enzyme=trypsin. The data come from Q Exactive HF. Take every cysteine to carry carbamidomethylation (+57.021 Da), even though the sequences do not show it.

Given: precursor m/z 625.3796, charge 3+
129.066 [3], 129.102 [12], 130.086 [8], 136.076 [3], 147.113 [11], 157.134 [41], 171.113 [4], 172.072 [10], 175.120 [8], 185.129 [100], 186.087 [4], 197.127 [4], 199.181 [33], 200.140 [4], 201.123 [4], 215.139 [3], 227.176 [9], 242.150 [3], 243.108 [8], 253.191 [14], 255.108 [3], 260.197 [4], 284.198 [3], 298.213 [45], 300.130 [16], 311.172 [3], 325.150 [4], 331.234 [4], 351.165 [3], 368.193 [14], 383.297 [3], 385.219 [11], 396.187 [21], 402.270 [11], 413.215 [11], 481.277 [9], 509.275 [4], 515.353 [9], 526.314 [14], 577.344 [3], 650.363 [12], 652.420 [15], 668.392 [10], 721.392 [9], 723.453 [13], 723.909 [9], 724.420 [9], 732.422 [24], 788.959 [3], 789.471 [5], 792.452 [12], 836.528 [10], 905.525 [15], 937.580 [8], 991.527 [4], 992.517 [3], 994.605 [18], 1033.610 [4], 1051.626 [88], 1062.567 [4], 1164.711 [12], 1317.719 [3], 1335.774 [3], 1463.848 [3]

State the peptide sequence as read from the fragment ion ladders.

Given a precursor m/z of 625.3796 and a charge of 3+, the neutral mass equals 1873.117 Da.

y ladder as read from the C-terminus, with water plus a proton (19.018) as the base:
y1 147.113: +128.095 = K
y2 260.197: +113.084 = L/I
y3 331.234: +71.037 = A
y4 402.270: +71.036 = A
y5 515.353: +113.083 = L/I
y6 652.420: +137.067 = H
y7 723.453: +71.033 = A
y8 836.528: +113.075 = L/I
y9 937.580: +101.052 = T
y10 994.605: +57.025 = G
y11 1051.626: +57.021 = G
y12 1164.711: +113.085 = L/I
y14 1335.774: +171.063 = a gap that fits G + N (order open)
Step from the final y ion to the whole peptide (MH+): 538.35 = unidentified residues

In the b series, reading runs from the N-terminus and begins at a proton (1.007):
b2 185.129: +184.122 = a gap that fits A + L/I (order open)
b3 298.213: +113.084 = L/I

Across the two ladders, b 298.213 to the complement of y 1335.774: 241.14 = a gap that fits L/I + Q (order open)

Putting the steps together: [184.122 Da]L[241.14 Da][171.063 Da]LGGTLAHLAALK. This is not a full sequence. Mass does not tell L from I, so L stands for either.

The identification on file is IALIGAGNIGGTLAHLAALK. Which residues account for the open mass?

The gap of 184.122 is IA, calculated 184.121.
The gap of 241.14 is IGA, calculated 241.143.
The gap of 171.063 is GN, calculated 171.064.
The whole peptide comes to 1873.115 Da, against 1873.117 measured.

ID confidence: 99%
Marked peaks: y1 +K 147.113; y2 +L 260.197; y3 +A 331.234; y4 +A 402.270; y5 +L 515.353; y6 +H 652.420; y7 +A 723.453; y8 +L 836.528; y9 +T 937.580; y10 +G 994.605; y11 +G 1051.626; y11++ 526.314; y12 +I 1164.711; y14 +GN 1335.774; y14++ 668.392; y16++ +GA 732.422; y17++ +I 788.959; b2 +IA 185.129; b3 +L 298.213; y1-H2O 129.102; y1-NH3 130.086; y11-H2O 1033.610; y16-NH3++ 723.909; a2 157.134; int GA 129.066; int IG 171.113; int GN 172.072; int GAG 186.087; int TL-H2O 197.127; int LI-CO 199.181; int TL 215.139; int LI 227.176; int IGA 242.150; int AGN 243.108; int LIG 284.198; int GAGN 300.130